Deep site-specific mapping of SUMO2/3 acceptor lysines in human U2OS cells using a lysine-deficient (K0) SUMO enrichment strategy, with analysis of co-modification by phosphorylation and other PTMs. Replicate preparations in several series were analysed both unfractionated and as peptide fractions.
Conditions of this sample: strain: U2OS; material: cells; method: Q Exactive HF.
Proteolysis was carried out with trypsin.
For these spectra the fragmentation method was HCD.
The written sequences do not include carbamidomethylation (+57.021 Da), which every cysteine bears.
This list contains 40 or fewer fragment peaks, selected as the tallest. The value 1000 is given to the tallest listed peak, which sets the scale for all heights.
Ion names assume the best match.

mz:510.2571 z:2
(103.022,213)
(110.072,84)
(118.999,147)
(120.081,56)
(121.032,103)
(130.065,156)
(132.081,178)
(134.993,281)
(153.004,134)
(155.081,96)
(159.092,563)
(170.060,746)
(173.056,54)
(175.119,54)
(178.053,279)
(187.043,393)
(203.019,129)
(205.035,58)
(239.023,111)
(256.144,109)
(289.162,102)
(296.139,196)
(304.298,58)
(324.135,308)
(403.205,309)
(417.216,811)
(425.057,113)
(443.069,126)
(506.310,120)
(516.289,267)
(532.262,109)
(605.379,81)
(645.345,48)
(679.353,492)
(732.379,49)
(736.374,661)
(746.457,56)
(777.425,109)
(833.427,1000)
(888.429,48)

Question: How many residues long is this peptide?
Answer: 9 residues in total.

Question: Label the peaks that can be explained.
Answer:
175.119	y1+ +R
289.162	y3+ +GG
403.205	y4+ +N
516.289	y5+ +L
679.353	y6+ +Y
736.374	y7+ +G
833.427	y8+ +P
417.216	y8++
256.144	a2+
155.081	int. PG
159.092	immonium W

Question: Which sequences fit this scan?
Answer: WPGYLNGGR
Probability: 0.99

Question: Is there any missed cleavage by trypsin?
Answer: Zero missed sites.

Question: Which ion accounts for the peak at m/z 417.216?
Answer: The peak at m/z 417.216 comes from y8++, that is, the last 8 residues (PGYLNGGR), charge 2+.

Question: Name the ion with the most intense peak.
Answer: Identity of m/z 833.427: y8+ - the last 8 residues (PGYLNGGR), charge 1+.

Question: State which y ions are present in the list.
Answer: y1, y3, y4, y5, y6, y7 and y8.